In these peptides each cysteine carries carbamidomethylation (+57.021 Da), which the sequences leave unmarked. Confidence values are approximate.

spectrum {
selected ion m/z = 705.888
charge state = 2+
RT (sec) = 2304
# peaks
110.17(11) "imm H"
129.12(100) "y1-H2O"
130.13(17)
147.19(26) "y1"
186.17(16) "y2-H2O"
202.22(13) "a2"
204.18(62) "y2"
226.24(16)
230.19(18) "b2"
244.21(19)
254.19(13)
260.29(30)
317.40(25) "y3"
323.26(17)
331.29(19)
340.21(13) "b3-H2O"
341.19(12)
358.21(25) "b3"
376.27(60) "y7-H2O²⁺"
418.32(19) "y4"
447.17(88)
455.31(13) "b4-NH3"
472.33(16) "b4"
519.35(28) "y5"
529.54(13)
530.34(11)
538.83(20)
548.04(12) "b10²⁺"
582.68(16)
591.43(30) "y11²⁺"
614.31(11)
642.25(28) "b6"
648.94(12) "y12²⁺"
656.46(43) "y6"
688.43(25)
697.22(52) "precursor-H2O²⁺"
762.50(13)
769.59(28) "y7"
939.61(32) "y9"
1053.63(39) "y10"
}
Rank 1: NDKNGIIHTTIGK 99%
Modified residues: none | Theoretical neutral mass: 1409.7627 Da | Intensity explained: 68% | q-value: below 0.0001

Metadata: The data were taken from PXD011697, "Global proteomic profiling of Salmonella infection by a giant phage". The specimen is from Salmonella phage SPN3US. Enzyme used for proteolysis: trypsin. The experiment used Orbitrap Fusion Lumos as its mass spectrometer. Fragment masses are of low resolution, good to about 0.5 m/z.